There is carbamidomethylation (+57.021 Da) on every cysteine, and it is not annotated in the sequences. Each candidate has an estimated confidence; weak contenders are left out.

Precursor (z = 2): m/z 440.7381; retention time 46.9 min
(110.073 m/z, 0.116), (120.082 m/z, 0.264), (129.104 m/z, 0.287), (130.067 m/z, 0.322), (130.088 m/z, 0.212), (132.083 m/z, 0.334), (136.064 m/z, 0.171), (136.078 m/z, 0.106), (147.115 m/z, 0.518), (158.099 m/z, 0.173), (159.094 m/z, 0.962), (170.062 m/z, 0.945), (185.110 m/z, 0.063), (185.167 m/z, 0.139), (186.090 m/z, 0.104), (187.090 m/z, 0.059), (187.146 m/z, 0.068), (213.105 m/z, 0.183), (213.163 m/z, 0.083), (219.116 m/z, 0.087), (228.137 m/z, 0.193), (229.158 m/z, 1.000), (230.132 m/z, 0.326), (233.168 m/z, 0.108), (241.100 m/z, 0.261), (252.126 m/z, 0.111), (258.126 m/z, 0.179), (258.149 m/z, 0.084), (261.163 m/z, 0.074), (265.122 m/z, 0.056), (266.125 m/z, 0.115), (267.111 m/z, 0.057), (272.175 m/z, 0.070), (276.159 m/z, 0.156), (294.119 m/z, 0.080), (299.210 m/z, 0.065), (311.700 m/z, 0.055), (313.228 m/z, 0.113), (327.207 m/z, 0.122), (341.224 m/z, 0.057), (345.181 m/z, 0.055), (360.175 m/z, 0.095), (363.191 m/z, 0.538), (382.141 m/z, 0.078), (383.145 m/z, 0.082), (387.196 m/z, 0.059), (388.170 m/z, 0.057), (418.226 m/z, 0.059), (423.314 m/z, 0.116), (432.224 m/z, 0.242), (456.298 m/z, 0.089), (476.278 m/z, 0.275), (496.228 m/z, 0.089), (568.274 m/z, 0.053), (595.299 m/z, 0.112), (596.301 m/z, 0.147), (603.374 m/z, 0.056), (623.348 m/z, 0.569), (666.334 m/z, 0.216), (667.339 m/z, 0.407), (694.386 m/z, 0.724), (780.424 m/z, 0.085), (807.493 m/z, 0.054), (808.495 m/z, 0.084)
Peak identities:
y1+ +K 147.115
y2+ +E 276.159
y3+ +S 363.191
y4+ +I 476.278
y5+ +F 623.348
y6+ +A 694.386
b2+ +WA 258.126
y1-H2O+ 129.104
y1-NH3+ 130.088
y2-H2O+ 258.149
y3-H2O+ 345.181
a2+ 230.132
prec-NH3++ 432.224
imm(F) 120.082
imm(W) 159.094
Candidate sequences:
  WAFISEK (99%)
Mods: none | Molecular formula: C43H61N9O11 | Monoisotopic mass: 879.4491 Da | Precursor mass error: +14.3 ppm | Explained intensity: 42% | Cleavages seen: 6 of 6 | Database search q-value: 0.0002 | Protein match: PadR family transcriptional regulator (RAK27_07145, A0AAW9JPP5) | Protein positions: 93-99 | Organism: Carnobacterium maltaromaticum | Measured neutral mass: 879.462 Da | Residues whose order the peaks leave open: none

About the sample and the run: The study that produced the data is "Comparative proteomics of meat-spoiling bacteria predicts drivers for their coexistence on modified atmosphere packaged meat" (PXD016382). Recorded for this sample: material: bacterial cells; medium: meat simulation medium; time: exponential growth phase. The protein sample was treated with trypsin for digestion. Spectra were recorded on Q Exactive HF-X using HCD fragmentation.